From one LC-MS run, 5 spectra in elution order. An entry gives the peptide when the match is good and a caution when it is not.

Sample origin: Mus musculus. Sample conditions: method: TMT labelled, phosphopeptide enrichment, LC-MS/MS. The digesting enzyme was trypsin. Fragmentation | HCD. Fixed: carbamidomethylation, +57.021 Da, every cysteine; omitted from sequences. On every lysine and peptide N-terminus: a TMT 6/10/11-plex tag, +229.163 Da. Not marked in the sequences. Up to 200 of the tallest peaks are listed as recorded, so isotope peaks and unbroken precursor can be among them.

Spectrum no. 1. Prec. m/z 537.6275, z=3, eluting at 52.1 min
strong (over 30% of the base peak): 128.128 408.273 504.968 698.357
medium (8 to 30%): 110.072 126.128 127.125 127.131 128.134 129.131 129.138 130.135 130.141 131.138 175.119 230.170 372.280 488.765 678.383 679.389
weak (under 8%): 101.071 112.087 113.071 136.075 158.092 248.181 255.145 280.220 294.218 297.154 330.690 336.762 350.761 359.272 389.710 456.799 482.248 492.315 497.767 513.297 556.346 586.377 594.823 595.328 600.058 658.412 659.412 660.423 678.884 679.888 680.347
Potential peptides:
  KLDPAQS(+79.97)ASR - 80%
  KLDPAQSAS(+79.97)R - 15%
Too few site-determining ions to place the modification firmly.
Protein's organism: Mus musculus
What each peak is for the leading candidate: 175.119: y1 +R, 294.218: b1++ +K, 350.761: b2++ +L, 408.273: b3++ +D, 456.799: b4++ +P, 492.315: b5++ +A, 556.346: b6++ +Q, 158.092: y1-NH3, 698.357: y7-H3PO4, 504.968: prec-H3PO4+++, 297.154: int(PAQ), 101.071: imm. Q, 112.087: imm. R-NH3, 230.170: cleaved tag, 126.128: reporter, 127.125: reporter, 127.131: reporter, 128.128: reporter, 128.134: reporter, 129.131: reporter, 129.138: reporter, 130.135: reporter, 130.141: reporter, 131.138: reporter

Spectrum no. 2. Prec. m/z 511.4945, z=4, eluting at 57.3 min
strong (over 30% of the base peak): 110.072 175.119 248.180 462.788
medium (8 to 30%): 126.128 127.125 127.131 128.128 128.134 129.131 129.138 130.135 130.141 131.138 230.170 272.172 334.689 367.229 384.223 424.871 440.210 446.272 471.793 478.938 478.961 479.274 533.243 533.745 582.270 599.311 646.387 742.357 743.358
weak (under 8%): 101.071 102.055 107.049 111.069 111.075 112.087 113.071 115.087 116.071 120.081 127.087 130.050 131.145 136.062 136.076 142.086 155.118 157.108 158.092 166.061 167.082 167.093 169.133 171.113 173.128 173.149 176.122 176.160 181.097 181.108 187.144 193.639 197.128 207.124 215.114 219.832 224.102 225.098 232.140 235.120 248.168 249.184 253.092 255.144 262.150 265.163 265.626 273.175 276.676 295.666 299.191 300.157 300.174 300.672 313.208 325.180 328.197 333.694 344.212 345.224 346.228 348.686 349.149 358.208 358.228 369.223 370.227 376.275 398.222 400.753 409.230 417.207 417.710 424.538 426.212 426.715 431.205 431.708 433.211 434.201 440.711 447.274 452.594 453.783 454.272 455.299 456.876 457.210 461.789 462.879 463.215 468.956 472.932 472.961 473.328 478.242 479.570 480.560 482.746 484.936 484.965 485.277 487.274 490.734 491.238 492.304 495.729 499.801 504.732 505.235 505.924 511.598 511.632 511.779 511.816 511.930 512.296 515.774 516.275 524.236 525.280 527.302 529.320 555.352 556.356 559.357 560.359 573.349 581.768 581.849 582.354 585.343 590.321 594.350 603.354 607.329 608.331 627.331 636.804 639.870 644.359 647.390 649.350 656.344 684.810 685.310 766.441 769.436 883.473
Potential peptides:
  QES(+79.97)ADHEGPHSLTLGR - 99%
Modifications: phosphorylation on S3; Precursor error: +3.3 ppm; Matched intensity: 48%; Protein's organism: Mus musculus; Stretches of unproven order: S3-H10
What each peak is: 175.119: y1 +R, 232.140: y2 +G, 345.224: y3 +L, 446.272: y4 +T, 559.357: y5 +L, 646.387: y6 +S, 358.228: b1 +Q, 487.274: b2 +E, 157.108: y1-H2O, 158.092: y1-NH3, 215.114: y2-NH3, 328.197: y3-NH3, 627.331: b4-H3PO4, 742.357: b5-H3PO4, 440.210: b6-H3PO4++, 504.732: b7-H3PO4++, 533.243: b8-H3PO4++, 581.768: b9-H3PO4++, 101.071: imm. Q, 102.055: imm. E, 110.072: imm. H, 112.087: imm. R-NH3, 230.170: cleaved tag, 126.128: reporter, 127.125: reporter, 127.131: reporter, 128.128: reporter, 128.134: reporter, 129.131: reporter, 129.138: reporter, 130.135: reporter, 130.141: reporter, 131.138: reporter, 131.145: reporter, 111.075: imm. H isotope, 176.122: y1 isotope, 346.228: y3 isotope, 440.711: b6-H3PO4++ isotope, 447.274: y4 isotope, 505.235: b7-H3PO4++ isotope, 533.745: b8-H3PO4++ isotope, 560.359: y5 isotope, 647.390: y6 isotope, 743.358: b5-H3PO4 isotope

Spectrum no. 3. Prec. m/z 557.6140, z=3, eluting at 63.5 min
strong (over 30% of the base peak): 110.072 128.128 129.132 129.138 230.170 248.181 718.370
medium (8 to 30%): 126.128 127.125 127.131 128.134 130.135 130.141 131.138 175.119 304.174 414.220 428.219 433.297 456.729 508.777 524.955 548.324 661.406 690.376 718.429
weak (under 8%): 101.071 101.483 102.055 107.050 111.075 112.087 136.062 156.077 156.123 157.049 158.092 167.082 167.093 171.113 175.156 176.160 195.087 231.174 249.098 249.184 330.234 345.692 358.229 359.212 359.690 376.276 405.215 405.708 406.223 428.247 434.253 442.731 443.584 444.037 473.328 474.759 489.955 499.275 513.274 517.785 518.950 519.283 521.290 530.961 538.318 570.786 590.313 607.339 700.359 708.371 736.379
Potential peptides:
  QYS(+79.97)QHGLDGK - 99%
Modifications: phosphorylation on S3; Precursor error: -1.7 ppm; Matched intensity: 75%; Protein's organism: Mus musculus; Stretches of unproven order: S3-Q4
What each peak is: 376.276: y1 +K, 433.297: y2 +G, 548.324: y3 +D, 661.406: y4 +L, 718.429: y5 +G, 428.247: y6++ +H, 358.229: b1 +Q, 521.290: b2 +Y, 590.313: b3-H3PO4, 718.370: b4-H3PO4, 428.219: b5-H3PO4++, 456.729: b6-H3PO4++, 513.274: b7-H3PO4++, 570.786: b8-H3PO4++, 330.234: a1, 524.955: prec-H3PO4+++, 167.093: int(HG-CO), 171.113: int(GL), 195.087: int(HG), 101.071: imm. Q, 110.072: imm. H, 230.170: cleaved tag, 126.128: reporter, 127.125: reporter, 127.131: reporter, 128.128: reporter, 128.134: reporter, 129.132: reporter, 129.138: reporter, 130.135: reporter, 130.141: reporter, 131.138: reporter, 111.075: imm. H isotope, 231.174: cleaved tag isotope

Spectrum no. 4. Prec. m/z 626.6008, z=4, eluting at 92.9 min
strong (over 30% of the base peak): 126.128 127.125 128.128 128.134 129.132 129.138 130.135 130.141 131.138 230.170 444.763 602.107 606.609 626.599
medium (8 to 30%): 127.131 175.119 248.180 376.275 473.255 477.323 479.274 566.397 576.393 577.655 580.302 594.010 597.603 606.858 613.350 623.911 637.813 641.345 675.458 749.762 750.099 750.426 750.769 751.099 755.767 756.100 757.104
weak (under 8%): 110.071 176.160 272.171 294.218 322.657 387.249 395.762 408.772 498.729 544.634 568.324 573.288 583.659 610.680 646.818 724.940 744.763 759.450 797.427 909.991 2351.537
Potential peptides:
  KGEDS(+79.97)SDDKVVVTK - 98%
Modifications: phosphorylation on S5; Precursor error: -0.5 ppm; Matched intensity: 67%; Protein's organism: Mus musculus; Stretches of unproven order: G2-E3, S6-D7, K9-V10
What each peak is: 376.275: y1 +K, 477.323: y2 +T, 576.393: y3 +V, 675.458: y4 +V, 566.397: y6++ +KV, 623.911: y7++ +D, 724.940: y9++ +SD, 294.218: b1++ +K, 387.249: b3++ +GE, 444.763: b4++ +D, 759.450: y10-H3PO4++, 909.991: y13-H3PO4++, 479.274: b5-H3PO4++, 580.302: b7-H3PO4++, 637.813: b8-H3PO4++, 602.107: prec-H3PO4++++, 626.599: prec++++, 230.170: cleaved tag, 126.128: reporter, 127.125: reporter, 127.131: reporter, 128.128: reporter, 128.134: reporter, 129.132: reporter, 129.138: reporter, 130.135: reporter, 130.141: reporter, 131.138: reporter

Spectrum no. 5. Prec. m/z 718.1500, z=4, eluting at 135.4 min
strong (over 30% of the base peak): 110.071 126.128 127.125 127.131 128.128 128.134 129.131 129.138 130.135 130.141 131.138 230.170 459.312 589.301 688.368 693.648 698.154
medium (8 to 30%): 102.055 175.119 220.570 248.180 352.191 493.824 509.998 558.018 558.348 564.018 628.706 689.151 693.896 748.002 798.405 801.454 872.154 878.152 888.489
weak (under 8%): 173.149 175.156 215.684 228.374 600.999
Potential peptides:
  TEEVLSPDGSPSKS(+79.97)PSKK - 60%
  TEEVLSPDGS(+79.97)PSKSPSKK - 20%
  TEEVLSPDGSPS(+79.97)KSPSKK - 5%
Too few site-determining ions to place the modification firmly.
Protein's organism: Mus musculus
What each peak is for the leading candidate: 459.312: y4++, 589.301: b3 +TEE, 688.368: b4 +V, 801.454: b5 +L, 888.489: b6 +S, 493.824: y5-H3PO4++, 693.648: prec-H3PO4++++, 102.055: imm. E, 230.170: cleaved tag, 126.128: reporter, 127.125: reporter, 127.131: reporter, 128.128: reporter, 128.134: reporter, 129.131: reporter, 129.138: reporter, 130.135: reporter, 130.141: reporter, 131.138: reporter, 693.896: prec-H3PO4++++ isotope